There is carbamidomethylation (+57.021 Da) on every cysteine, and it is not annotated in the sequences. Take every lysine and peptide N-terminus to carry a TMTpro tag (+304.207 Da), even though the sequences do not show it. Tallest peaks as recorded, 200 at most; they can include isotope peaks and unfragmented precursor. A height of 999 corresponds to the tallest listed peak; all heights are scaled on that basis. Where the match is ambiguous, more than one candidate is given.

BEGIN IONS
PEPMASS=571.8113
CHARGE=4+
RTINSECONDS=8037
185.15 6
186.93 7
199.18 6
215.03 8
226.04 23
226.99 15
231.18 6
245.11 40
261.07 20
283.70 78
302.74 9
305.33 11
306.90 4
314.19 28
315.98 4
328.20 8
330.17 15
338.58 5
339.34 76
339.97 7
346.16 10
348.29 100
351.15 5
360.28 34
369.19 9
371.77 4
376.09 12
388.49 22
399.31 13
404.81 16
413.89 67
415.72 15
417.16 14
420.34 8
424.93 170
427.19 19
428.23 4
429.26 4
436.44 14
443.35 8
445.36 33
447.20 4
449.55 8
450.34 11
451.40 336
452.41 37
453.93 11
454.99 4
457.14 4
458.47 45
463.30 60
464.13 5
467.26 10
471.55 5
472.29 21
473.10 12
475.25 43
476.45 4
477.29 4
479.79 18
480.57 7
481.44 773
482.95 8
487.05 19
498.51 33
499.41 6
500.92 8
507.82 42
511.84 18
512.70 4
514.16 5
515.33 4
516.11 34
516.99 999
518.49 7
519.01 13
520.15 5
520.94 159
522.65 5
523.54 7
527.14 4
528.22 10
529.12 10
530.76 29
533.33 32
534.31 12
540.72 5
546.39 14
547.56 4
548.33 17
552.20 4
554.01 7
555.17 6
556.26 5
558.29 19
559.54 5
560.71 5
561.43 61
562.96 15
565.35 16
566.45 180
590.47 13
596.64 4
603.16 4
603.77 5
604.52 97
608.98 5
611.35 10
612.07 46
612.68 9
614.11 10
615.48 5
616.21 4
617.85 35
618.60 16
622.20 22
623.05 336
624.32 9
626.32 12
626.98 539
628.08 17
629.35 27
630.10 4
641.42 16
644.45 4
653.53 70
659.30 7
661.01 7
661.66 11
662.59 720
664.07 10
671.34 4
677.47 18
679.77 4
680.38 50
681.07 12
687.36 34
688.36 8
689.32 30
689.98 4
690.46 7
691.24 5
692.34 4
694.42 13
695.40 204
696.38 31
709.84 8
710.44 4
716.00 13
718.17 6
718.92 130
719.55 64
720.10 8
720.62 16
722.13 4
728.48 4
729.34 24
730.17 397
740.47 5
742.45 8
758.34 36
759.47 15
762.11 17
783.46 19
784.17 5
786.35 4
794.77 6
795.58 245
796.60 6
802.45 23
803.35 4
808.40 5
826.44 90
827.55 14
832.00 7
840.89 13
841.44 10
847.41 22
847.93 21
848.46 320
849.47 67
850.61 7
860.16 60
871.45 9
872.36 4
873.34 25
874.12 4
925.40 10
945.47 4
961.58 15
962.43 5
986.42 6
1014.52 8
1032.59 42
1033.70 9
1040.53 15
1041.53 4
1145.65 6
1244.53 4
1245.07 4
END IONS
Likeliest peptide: DLADELALVDVMEDK
Certainty: 0.99
Elemental formula: C87[13C]14H168N18[15N]4O34S | Calculated monoisotopic mass: 2283.2165 Da | Mass error: -0.2 ppm | Bond coverage: 11 of 14
Fragment ions: b7++ 516.99; b6++ 481.44; y9++ 662.59; y8++ 626.98; b11++ 730.17; y1 451.40; b9++ 623.05; b5 848.46; b12++ 795.58; y3 695.40; y2 566.45; b5++ 424.93; y6++ 520.94; y10++ 718.92; y3++ 348.29; b3 604.52; y4 826.44; y2++ 283.70; b5 13C 849.47; y4++ 413.89; y5++ 463.30; b13++ 860.16; b10++ 680.38; b7 1032.59; y1 13C 452.41; b2 533.33; y3 13C 696.38; y4 13C 827.55; b2 13C 534.31; b7 13C 1033.70

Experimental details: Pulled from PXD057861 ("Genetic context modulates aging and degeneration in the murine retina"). The sample comes from Mus musculus. Experimental condition: material: retina; mixed conditions: nine mouse strains at 4, 12 and 18 months, both sexes, plus pooled carrier channel. The proteins were cleaved with trypsin. Which instrument and fragmentation? Orbitrap Eclipse and CID. The fragment scans are low resolution (about ±0.5 m/z).